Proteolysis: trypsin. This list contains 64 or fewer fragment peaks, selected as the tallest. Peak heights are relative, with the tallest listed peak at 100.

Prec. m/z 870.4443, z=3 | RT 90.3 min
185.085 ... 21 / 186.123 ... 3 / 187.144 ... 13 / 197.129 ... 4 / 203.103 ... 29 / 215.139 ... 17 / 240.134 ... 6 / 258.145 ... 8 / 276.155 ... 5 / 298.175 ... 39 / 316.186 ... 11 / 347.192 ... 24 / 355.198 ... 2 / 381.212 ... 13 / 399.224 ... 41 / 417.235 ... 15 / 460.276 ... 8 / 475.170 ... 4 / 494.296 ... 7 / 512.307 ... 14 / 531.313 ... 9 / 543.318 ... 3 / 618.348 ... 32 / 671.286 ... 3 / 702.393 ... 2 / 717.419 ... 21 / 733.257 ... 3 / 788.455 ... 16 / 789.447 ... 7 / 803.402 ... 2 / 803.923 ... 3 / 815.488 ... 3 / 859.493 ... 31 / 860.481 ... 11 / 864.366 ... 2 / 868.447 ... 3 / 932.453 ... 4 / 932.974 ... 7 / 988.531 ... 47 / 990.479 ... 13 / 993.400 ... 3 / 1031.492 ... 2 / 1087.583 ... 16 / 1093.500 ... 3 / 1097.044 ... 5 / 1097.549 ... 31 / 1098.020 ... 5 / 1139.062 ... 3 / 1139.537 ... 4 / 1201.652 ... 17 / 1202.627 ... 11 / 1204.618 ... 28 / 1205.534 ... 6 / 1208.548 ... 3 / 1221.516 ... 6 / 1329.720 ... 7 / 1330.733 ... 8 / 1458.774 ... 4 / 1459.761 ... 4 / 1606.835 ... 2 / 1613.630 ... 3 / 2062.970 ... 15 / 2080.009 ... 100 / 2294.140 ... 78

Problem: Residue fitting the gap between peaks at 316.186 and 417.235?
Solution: Gap 101.049: threonine (T), residue mass 101.048.

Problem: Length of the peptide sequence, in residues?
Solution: The peptide has 24 residues.

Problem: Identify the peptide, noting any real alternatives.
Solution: TTLTITDEEFEKNVEAAVSAIAEK
Confidence: high

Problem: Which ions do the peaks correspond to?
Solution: 187.144 [int(TL-CO)] | 197.129 [int(TL-H2O)] | 203.103 [b2] | 215.139 [int(TL)] | 258.145 [y2-H2O] | 276.155 [y2] | 298.175 [b3-H2O] | 316.186 [b3] | 347.192 [y3] | 399.224 [b4-H2O] | 417.235 [b4] | 460.276 [y4] | 475.170 [int(TDEE)] | 512.307 [b5-H2O] | 531.313 [y5] | 618.348 [y6] | 717.419 [y7] | 788.455 [y8] | 859.493 [y9] | 988.531 [y10] | 1031.492 [b19-NH3++] | 1087.583 [y11] | 1097.044 [y20++] | 1139.062 [y21-NH3++] | 1201.652 [y12] | 1329.720 [y13] | 1330.733 [y13 isotope] | 1458.774 [y14] | 2062.970 [y19-NH3] | 2080.009 [y19] | 2294.140 [y21]